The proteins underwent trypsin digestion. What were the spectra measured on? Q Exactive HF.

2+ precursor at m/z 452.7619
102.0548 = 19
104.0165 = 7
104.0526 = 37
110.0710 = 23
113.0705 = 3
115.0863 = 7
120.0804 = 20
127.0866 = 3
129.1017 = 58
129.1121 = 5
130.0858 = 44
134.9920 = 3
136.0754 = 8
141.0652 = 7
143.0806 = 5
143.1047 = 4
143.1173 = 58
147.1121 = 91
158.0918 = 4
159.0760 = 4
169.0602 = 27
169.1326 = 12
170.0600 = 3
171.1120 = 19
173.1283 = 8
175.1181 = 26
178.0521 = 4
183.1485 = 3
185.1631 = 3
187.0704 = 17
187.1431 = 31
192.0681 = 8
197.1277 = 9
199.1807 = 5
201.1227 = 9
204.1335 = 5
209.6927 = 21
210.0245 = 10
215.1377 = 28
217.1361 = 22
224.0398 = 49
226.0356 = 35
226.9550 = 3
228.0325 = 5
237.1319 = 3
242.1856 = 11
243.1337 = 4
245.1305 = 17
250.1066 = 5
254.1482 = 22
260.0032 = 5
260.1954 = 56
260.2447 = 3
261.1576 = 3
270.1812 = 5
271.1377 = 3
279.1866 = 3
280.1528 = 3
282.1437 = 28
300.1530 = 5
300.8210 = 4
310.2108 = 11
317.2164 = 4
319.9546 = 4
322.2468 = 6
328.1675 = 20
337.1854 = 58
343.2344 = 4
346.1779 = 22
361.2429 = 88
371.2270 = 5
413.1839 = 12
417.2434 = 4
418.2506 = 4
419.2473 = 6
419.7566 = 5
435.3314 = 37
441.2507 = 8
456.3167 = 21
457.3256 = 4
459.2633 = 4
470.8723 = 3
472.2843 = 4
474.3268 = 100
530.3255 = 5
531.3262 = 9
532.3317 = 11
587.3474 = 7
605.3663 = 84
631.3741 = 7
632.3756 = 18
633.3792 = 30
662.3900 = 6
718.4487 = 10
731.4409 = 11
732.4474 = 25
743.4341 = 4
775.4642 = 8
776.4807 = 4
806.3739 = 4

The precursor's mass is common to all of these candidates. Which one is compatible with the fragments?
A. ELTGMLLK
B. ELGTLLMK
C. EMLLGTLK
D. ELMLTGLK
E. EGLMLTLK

The answer is E. A count of matched b and y ions gives 5 for A, 6 for B, 4 for C, 6 for D and 9 for E.

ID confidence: 99%
Ion assignments:
147.1121 y1
260.1954 y2
361.2429 y3
474.3268 y4
605.3663 y5
718.4487 y6
775.4642 y7
187.0704 b2
300.1530 b3
129.1017 y1-H2O
130.0858 y1-NH3
242.1856 y2-H2O
343.2344 y3-H2O
456.3167 y4-H2O
169.0602 b2-H2O
282.1437 b3-H2O
413.1839 b4-H2O
102.0548 a1
159.0760 a2
143.1173 internal-GL-CO
171.1120 internal-GL
187.1431 internal-LT-CO
197.1277 internal-LT-H2O
215.1377 internal-LT
217.1361 internal-LM-CO
245.1305 internal-LM
328.1675 internal-MLT-H2O
346.1779 internal-MLT
459.2633 internal-LMLT
104.0526 M immonium